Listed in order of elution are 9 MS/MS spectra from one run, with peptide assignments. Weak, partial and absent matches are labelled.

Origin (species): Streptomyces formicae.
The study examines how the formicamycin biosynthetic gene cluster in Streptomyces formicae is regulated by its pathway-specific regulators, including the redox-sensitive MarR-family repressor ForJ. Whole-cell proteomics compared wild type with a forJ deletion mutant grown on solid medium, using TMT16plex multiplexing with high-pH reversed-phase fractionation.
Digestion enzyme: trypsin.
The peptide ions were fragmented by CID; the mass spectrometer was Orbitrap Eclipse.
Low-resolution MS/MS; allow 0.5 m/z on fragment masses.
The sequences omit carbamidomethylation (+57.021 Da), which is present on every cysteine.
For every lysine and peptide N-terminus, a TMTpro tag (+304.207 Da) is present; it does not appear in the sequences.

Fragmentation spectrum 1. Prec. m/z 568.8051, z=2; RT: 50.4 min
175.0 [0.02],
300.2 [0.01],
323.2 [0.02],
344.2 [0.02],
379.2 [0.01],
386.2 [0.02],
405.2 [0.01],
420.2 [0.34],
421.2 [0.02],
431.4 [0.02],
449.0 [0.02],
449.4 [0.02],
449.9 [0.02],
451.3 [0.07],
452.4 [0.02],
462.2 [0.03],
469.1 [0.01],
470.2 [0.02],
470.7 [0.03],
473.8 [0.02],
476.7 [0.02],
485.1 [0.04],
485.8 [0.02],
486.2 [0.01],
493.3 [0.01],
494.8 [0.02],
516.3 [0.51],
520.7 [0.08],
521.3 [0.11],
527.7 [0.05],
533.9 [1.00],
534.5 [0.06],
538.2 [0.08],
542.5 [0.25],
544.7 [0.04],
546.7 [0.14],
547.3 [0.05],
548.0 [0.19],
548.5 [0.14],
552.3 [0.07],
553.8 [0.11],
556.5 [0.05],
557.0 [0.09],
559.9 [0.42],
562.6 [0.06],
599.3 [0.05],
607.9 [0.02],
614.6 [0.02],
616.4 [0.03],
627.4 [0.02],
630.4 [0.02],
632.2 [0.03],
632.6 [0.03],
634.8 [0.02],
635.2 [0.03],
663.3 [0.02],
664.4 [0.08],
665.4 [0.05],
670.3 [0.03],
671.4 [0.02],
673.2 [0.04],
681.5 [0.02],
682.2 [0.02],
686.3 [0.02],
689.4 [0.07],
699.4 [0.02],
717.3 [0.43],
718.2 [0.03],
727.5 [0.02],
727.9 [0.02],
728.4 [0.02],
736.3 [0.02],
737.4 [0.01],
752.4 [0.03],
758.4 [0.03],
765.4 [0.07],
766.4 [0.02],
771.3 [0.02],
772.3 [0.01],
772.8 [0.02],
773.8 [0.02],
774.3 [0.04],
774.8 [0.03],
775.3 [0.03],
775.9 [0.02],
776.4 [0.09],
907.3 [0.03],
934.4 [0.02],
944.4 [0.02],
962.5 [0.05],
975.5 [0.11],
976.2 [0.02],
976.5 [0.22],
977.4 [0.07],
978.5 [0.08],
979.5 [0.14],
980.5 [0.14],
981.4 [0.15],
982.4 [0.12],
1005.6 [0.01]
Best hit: DTPASWR (70%)
Fragment matches: 344.2: y2-NH3+, 420.2: b1+, 421.2: b1+ isotope, 521.3: b2+, 559.9: parent-H2O++, 599.3: y5-NH3+, 616.4: y5+, 689.4: b4+, 699.4: y6-H2O+, 717.3: y6+, 718.2: y6+ isotope, 758.4: b5-H2O+, 776.4: b5+, 944.4: b6-H2O+, 962.5: b6+

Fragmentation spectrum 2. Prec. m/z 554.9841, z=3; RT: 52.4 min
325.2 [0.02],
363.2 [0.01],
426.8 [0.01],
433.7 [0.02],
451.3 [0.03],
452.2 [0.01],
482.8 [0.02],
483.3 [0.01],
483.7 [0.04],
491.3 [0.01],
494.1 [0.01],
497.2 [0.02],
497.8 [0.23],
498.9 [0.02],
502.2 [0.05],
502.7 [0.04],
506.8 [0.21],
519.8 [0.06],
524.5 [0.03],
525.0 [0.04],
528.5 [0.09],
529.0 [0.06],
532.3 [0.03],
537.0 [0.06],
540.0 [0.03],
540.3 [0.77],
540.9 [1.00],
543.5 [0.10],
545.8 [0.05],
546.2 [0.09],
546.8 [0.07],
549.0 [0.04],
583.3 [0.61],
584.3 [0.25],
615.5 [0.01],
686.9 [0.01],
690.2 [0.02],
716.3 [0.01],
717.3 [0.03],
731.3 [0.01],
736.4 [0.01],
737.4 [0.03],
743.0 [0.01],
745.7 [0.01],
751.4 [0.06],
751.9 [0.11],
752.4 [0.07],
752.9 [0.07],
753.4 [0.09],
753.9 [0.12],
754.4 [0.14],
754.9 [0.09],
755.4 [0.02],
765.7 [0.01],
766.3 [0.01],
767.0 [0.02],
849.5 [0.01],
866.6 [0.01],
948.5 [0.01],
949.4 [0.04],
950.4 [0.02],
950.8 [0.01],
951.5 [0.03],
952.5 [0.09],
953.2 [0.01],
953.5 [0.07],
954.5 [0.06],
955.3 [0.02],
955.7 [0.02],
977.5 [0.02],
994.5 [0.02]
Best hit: unidentified

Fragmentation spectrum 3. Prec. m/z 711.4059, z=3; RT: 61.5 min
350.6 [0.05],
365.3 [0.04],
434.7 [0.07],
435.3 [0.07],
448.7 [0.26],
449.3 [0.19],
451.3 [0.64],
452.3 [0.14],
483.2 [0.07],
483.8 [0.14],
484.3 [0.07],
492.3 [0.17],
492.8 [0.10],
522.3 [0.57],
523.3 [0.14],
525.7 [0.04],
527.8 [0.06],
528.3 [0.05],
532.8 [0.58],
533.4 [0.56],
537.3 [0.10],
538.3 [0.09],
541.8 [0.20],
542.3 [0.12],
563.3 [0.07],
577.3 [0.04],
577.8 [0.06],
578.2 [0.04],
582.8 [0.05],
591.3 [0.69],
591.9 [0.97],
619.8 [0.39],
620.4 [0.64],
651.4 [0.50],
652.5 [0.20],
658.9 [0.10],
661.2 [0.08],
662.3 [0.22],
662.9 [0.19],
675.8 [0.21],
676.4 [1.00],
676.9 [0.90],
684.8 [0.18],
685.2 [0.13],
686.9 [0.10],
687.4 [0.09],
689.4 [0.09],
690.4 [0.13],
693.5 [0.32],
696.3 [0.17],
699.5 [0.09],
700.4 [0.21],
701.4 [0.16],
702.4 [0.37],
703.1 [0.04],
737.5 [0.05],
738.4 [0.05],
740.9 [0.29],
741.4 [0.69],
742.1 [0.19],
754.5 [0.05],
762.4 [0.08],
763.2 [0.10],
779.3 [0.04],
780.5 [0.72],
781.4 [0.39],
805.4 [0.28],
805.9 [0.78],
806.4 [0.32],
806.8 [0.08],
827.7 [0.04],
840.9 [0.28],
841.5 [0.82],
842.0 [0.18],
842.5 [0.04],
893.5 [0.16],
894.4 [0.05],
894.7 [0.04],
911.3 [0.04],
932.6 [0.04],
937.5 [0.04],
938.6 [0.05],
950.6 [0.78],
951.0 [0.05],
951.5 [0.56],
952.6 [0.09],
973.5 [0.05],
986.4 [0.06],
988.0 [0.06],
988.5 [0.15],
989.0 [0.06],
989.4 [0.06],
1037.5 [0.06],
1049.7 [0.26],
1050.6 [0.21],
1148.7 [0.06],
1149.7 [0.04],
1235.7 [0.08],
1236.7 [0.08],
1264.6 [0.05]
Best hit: no reliable match

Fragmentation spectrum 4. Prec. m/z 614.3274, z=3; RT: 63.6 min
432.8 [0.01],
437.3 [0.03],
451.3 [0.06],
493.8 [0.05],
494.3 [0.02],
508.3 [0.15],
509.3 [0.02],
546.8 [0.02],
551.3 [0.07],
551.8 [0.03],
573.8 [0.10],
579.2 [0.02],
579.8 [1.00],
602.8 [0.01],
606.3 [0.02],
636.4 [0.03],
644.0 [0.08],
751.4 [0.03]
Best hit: DGDDWVVNGQK (60%)
Fragment matches: 451.3: y1+, 579.8: y2+, 636.4: y3+

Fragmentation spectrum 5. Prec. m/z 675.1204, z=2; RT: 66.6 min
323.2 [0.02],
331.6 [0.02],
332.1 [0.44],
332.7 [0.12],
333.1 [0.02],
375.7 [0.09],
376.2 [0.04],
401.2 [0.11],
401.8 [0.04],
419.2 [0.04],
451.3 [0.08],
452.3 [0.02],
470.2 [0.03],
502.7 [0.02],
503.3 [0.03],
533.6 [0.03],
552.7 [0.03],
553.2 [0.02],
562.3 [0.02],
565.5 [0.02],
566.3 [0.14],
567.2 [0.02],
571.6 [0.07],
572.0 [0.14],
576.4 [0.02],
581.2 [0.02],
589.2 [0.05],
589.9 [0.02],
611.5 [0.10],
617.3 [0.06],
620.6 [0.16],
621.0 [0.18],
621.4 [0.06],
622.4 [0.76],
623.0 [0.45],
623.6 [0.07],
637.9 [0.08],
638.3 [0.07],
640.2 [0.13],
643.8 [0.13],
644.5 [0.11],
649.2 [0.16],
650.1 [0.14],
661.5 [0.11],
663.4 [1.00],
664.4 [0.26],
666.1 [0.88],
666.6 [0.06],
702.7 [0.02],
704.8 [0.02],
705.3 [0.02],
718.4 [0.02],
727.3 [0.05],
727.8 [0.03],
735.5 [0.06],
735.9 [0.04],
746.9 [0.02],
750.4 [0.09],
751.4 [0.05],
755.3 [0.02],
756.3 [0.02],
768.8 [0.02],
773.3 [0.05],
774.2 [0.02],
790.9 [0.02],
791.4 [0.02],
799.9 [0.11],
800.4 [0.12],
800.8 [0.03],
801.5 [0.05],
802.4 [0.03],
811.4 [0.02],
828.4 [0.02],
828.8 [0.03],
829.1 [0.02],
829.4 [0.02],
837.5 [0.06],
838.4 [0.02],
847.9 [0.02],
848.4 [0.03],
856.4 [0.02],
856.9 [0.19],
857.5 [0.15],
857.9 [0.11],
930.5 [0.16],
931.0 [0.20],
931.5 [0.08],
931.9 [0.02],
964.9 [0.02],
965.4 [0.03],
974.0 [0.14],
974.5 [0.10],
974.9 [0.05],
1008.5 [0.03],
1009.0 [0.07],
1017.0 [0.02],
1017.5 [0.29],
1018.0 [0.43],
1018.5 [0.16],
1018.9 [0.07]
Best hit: no reliable match

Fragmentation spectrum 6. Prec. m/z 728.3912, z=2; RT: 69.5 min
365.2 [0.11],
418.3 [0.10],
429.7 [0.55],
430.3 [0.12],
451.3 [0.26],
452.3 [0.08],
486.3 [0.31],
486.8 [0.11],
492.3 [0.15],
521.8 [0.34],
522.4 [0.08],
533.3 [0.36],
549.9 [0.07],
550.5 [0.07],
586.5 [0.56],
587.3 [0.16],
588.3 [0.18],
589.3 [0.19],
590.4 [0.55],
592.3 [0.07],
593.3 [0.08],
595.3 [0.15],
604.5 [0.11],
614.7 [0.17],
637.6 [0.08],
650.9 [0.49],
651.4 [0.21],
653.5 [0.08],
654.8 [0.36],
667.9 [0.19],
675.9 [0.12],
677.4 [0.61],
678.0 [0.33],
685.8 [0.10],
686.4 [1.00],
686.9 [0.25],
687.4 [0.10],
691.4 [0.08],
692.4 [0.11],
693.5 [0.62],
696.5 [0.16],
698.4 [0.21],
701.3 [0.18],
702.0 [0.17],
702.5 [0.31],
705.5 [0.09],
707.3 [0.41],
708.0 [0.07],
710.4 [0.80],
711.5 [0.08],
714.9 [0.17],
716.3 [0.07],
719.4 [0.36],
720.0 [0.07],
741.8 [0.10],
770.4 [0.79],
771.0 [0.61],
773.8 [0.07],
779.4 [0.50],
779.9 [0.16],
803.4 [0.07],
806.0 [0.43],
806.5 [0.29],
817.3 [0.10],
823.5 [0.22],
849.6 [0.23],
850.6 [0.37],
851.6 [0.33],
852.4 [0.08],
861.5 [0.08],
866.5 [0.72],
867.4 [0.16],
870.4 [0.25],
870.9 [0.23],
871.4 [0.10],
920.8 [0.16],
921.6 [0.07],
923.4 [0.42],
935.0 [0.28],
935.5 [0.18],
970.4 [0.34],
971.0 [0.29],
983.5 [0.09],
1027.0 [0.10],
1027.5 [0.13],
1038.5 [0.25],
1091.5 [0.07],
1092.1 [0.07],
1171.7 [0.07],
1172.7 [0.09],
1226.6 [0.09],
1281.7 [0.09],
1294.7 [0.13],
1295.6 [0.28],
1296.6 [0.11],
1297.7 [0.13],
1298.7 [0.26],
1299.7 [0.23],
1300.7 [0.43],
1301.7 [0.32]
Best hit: LDAFDSASAVR (80%)
Fragment matches: 418.3: b1+, 533.3: b2+, 590.4: y6+, 604.5: b3+, 705.5: y7+, 719.4: parent-H2O++, 866.5: b5+, 867.4: b5+ isotope, 923.4: y9+, 935.5: b6-H2O+, 1038.5: y10+, 1281.7: b10+

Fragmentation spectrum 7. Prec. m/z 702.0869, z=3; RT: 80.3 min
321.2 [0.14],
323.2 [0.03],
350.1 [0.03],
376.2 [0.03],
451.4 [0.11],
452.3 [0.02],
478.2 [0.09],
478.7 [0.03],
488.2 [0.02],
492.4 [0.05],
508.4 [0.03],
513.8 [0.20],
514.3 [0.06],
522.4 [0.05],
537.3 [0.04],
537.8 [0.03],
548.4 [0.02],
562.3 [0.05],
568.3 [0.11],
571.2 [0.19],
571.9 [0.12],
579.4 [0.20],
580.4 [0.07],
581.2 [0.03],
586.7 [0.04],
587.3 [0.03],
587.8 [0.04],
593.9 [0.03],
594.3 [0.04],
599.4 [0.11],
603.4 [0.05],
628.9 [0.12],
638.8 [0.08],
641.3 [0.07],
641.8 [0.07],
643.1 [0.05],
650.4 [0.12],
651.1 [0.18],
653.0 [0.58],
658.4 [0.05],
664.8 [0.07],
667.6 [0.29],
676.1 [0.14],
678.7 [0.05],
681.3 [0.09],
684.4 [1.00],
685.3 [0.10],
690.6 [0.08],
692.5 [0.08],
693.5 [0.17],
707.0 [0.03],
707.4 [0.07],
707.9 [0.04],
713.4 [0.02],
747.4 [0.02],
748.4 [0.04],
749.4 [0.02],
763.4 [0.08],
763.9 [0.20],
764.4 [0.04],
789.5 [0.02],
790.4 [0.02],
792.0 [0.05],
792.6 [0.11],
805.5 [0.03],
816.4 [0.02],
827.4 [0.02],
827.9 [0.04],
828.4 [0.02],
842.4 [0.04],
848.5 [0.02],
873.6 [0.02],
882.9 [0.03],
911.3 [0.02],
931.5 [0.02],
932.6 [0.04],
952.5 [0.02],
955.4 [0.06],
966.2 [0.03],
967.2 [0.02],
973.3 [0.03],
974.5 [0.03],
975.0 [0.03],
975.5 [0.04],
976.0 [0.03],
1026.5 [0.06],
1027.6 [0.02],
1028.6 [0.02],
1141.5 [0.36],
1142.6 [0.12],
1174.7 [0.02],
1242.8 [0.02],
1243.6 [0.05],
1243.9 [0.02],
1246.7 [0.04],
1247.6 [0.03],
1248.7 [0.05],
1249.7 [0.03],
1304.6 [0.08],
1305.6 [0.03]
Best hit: none found

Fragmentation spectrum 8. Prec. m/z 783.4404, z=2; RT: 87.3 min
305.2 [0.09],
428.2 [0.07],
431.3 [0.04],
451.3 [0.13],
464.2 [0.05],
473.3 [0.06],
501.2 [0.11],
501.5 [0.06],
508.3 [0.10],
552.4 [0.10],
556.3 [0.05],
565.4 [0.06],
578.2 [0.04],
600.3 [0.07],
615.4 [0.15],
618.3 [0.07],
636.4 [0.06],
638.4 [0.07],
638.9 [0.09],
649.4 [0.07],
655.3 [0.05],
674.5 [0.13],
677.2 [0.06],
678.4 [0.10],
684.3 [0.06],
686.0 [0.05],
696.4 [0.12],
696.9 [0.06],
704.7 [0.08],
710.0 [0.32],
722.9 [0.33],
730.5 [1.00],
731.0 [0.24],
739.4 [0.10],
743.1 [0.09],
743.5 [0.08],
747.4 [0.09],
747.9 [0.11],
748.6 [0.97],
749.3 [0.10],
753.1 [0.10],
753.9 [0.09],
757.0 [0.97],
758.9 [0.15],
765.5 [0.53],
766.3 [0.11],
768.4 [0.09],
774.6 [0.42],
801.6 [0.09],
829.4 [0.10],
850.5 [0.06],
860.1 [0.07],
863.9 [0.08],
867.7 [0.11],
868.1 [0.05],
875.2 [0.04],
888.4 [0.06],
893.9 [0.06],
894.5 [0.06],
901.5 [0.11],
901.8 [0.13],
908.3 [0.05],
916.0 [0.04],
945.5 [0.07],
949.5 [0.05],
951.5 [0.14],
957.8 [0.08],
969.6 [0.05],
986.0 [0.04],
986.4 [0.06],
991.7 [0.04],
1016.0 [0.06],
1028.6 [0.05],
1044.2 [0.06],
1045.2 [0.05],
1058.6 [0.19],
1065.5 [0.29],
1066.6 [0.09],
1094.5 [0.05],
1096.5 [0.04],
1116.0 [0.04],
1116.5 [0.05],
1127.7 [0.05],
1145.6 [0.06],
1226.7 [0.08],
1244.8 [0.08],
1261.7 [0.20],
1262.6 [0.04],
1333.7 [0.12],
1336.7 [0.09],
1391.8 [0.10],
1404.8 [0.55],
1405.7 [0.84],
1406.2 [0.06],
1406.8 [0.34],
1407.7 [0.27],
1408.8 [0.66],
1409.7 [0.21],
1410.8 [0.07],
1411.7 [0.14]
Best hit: unidentified

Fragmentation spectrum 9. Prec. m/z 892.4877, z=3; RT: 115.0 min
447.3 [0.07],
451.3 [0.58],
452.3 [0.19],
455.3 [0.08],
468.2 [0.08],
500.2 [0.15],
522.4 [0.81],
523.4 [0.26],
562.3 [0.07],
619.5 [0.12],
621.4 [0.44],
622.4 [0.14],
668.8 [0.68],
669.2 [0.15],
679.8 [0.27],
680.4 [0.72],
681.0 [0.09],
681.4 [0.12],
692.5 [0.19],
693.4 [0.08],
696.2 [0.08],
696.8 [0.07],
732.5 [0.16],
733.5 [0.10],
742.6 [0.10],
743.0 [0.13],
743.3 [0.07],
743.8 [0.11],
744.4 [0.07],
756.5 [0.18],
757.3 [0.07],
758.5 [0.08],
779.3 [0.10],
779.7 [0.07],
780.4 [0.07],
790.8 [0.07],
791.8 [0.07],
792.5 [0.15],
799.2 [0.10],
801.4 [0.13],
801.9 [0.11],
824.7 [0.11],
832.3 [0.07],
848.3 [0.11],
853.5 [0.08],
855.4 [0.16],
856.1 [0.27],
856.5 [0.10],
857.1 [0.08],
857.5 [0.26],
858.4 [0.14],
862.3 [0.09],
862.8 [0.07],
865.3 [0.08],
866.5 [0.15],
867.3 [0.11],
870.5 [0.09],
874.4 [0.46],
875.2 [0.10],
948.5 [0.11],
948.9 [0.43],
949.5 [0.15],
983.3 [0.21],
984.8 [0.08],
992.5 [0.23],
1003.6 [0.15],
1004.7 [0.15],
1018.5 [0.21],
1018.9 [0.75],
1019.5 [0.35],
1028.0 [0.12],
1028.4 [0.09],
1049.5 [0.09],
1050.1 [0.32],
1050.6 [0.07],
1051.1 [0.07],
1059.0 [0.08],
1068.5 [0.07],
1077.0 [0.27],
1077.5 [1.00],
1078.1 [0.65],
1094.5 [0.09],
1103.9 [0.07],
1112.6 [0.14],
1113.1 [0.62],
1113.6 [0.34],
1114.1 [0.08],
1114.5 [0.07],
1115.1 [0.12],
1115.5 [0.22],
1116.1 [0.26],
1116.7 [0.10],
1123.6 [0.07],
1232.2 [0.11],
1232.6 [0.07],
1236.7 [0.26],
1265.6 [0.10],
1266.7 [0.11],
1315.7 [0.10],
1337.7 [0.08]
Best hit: no reliable match